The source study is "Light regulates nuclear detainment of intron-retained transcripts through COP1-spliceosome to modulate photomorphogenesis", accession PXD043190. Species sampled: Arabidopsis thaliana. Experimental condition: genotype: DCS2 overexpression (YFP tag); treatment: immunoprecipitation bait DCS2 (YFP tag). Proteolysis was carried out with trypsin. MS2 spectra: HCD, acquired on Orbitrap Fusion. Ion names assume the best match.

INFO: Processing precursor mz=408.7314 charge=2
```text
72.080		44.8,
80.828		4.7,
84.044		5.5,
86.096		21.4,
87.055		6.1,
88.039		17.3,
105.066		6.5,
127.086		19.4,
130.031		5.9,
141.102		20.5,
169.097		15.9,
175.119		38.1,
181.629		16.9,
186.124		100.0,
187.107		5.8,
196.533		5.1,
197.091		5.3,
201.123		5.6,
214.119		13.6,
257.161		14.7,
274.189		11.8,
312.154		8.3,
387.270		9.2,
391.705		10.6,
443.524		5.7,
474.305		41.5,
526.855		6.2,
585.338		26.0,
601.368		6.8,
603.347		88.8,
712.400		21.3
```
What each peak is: 72.08: immonium V; 84.04: immonium E-H2O; 86.10: immonium L/I; 87.06: a1; 175.12: y1; 186.12: a2; 197.09: b2-NH3; 201.12: internal SI; 214.12: b2; 257.16: y2-NH3; 274.19: y2; 387.27: y3; 474.31: y4; 585.34: y5-H2O; 603.35: y5
Candidate: NVESIVR (99%)
Modified residues: none
Calculated mass: 815.4501 Da
Share of listed intensity explained: 71%
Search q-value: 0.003
Residues the ladder does not order: N1-V2